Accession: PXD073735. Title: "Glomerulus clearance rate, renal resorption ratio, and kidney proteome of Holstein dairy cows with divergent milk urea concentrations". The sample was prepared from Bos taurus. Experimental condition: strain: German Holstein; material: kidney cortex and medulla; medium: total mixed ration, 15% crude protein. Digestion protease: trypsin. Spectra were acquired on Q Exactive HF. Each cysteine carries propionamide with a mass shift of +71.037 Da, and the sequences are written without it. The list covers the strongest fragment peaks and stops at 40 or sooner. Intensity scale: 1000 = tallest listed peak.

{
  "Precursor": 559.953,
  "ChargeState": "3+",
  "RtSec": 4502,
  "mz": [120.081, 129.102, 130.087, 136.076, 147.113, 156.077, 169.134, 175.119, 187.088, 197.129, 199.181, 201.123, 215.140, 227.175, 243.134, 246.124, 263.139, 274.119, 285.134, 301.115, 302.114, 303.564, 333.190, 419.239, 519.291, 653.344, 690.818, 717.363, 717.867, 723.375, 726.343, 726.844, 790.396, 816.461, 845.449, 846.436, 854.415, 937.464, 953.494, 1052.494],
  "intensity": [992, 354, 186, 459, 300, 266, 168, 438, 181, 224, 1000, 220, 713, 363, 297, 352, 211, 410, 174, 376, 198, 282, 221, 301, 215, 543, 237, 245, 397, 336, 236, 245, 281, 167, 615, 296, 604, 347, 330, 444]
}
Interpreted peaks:
175.119	y1+ +R
419.239	y3+ +PF
653.344	y5+ +SF
790.396	y6+ +H
937.464	y7+ +F
1052.494	y8+ +D
690.818	y11++ +NDV
726.343	y12++ +A
227.175	b2+ +LL
723.375	b7-H2O+
199.181	a2+
301.115	int AND
120.081	imm(F)
726.844	y12++ 13C
Candidates, best first:
* LLANDVDFHSFPFR [99%]
Bond coverage: 8 of 13; Source protein: Carnitine O-palmitoyltransferase 1, muscle isoform (CPT1A, A0A3Q1M507); Position in protein: 539-552; Measured neutral mass: 1676.837 Da